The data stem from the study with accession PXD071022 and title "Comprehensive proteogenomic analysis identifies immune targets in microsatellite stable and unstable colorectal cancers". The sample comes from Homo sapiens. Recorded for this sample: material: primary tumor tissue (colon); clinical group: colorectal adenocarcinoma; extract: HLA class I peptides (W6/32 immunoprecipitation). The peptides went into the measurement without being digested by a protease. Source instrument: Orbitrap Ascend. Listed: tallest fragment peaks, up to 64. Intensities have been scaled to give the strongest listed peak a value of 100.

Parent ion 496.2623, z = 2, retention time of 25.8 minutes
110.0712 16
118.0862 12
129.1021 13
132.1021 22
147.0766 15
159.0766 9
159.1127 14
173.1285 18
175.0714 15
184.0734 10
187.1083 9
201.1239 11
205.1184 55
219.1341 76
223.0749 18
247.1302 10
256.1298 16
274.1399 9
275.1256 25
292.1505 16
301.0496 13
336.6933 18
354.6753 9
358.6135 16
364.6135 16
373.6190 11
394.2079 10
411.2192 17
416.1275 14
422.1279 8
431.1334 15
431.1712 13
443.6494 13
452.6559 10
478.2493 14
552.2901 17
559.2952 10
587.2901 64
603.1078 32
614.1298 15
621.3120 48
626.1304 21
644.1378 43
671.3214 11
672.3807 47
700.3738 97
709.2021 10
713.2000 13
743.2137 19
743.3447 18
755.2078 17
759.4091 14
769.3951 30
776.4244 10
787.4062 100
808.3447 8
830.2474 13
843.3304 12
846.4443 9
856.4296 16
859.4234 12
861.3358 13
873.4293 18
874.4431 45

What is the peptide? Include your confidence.
SQRSQISSV
How sure: 99%

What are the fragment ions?
787.4062 (b(7)), 700.3738 (b(6)), 587.2901 (b(5)), 205.1184 (y(2)), 672.3807 (a(6)), 874.4431 (b(8)), 769.3951 (b(7)-H2O), 856.4296 (b(8)-H2O), 292.1505 (y(3)), 759.4091 (a(7)), 118.0862 (y(1)), 776.4244 (y(7)), 394.2079 (b(7)²⁺), 559.2952 (a(5)), 187.1083 (y(2)-H2O), 274.1399 (y(3)-H2O), 846.4443 (a(8))

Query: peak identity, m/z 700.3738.
m/z 700.3738 is due to b(6), that is, the first 6 residues (SQRSQI), charge 1+.

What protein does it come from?
Myosin phosphatase Rho-interacting protein (MPRIP, Q6WCQ1), residues 790 to 798.

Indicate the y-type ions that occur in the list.
y1, y2, y3 and y7.

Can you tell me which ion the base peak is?
The ion b(7) gives the peak at m/z 787.4062; it corresponds to the first 7 residues (SQRSQIS), charge 1+.